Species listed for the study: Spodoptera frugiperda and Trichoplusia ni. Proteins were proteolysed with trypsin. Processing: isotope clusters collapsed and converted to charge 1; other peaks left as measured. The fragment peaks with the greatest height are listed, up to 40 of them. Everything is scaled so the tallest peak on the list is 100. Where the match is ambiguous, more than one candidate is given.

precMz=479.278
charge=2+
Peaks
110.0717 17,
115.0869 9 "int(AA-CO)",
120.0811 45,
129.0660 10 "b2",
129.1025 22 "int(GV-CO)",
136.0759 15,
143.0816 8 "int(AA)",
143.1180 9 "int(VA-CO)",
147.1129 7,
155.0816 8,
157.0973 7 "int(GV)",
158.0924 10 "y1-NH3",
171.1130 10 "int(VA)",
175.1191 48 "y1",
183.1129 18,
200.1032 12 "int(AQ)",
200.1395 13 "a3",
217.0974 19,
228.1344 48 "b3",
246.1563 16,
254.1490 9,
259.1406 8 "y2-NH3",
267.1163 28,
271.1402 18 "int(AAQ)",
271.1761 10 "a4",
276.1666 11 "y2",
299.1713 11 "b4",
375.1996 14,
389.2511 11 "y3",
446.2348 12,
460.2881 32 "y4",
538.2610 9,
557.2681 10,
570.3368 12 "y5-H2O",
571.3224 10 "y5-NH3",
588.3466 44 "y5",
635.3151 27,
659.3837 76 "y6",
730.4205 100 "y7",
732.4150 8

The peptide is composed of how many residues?
10 residues in total.

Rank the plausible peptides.
#1 AGVAAQALTR [99%]

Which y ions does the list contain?
y1, y2, y3, y4, y5, y6 and y7.